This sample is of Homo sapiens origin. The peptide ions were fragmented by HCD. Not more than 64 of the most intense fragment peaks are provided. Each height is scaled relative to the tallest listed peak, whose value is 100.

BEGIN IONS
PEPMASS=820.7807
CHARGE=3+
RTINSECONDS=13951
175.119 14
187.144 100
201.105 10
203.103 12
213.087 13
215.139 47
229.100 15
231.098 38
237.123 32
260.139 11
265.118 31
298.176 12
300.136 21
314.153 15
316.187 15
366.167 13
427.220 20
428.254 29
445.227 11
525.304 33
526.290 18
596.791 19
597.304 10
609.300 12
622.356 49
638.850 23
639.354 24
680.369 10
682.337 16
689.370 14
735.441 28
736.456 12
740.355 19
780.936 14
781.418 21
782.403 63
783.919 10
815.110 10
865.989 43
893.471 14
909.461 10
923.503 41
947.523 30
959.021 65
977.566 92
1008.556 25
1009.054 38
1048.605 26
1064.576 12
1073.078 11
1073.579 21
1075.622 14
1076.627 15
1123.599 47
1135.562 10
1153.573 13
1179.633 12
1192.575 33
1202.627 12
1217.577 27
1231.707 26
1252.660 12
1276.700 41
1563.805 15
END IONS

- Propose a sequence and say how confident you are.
  TLTEVAN[Deamidated]GIESLGVKPDLPPPPSK [99%]

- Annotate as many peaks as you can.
  187.144 a2 | 203.103 int TE-CO | 213.087 int PD | 215.139 b2 | 231.098 int TE | 298.176 b3-H2O | 316.187 b3 | 427.220 b4-H2O | 428.254 y4 | 445.227 b4 | 525.304 y5 | 526.290 b5-H2O | 622.356 y6 | 735.441 y7 | 780.936 y15++ | 815.110 precursor-NH3+++ | 865.989 y17++ | 923.503 y18++ | 947.523 y9 | 959.021 y19++ | 1008.556 y20++ | 1009.054 y20++ M+1 | 1073.078 y21++ | 1073.579 y21++ M+1 | 1075.622 y10 | 1076.627 y10 M+1 | 1123.599 y22++ | 1231.707 y12

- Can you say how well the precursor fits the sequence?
  Theoretical m/z = 820.7793, thus error = +1.8 ppm.

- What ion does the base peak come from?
  The peak at m/z 187.144 is a2: the first 2 residues (TL), charge 1+, minus CO.